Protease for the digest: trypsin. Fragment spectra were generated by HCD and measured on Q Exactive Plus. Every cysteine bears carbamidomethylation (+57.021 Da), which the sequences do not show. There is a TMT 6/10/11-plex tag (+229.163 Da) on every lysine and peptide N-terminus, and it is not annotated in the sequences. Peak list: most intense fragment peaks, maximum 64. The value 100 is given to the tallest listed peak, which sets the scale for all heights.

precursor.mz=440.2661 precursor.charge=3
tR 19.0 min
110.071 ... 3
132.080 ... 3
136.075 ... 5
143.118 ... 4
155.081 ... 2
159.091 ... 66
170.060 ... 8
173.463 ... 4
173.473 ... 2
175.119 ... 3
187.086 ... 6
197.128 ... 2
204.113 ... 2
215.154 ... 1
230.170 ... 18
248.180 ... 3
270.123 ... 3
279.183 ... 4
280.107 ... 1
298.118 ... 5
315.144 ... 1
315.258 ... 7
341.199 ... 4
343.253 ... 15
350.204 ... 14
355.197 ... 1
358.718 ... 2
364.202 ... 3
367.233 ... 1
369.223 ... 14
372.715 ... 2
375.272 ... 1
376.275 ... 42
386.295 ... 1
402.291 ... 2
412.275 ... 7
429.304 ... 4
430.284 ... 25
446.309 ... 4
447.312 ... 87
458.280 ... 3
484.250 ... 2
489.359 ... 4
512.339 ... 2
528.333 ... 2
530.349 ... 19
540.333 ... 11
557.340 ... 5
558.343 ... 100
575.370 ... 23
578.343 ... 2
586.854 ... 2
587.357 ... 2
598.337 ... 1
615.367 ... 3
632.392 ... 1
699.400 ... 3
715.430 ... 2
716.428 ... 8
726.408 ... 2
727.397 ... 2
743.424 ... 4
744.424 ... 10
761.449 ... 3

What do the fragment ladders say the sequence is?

The precursor's neutral mass is 1317.776 Da, given m/z 440.2661 and charge 3+.

Beginning at water plus a proton (19.018), read the y ions from the C-terminus:
y1 376.275: +357.257 = K(+229.16)
y2 447.312: +71.037 = A
y3 575.370: +128.058 = Q
y4 761.449: +186.079 = W
Difference between MH+ and the last y ion: 557.33 = residues not identified by this step

b ions read from the N-terminal end; the starting point is a proton (1.007):
b1 343.253: +342.246 = L/I with the terminal +229.16
b2 430.284: +87.031 = S
b3 558.343: +128.059 = Q
b4 744.424: +186.081 = W
What is left from the last b ion to MH+ less water: 556.35 = residues not identified by this step

The matched sequence, ISQWQAK, has a theoretical mass of 1317.781 Da. These steps cannot tell L from I.

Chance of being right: 0.99
Peak assignments: 376.275: y1 | 447.312: y2 | 575.370: y3 | 761.449: y4 | 343.253: b1 | 430.284: b2 | 558.343: b3 | 744.424: b4 | 429.304: y2-H2O | 372.715: y4-NH3²⁺ | 412.275: b2-H2O | 540.333: b3-H2O | 726.408: b4-H2O | 727.397: b4-NH3 | 315.258: a1 | 402.291: a2 | 530.349: a3 | 716.428: a4 | 315.144: internal-QW | 159.091: immonium W | 230.170: intact tag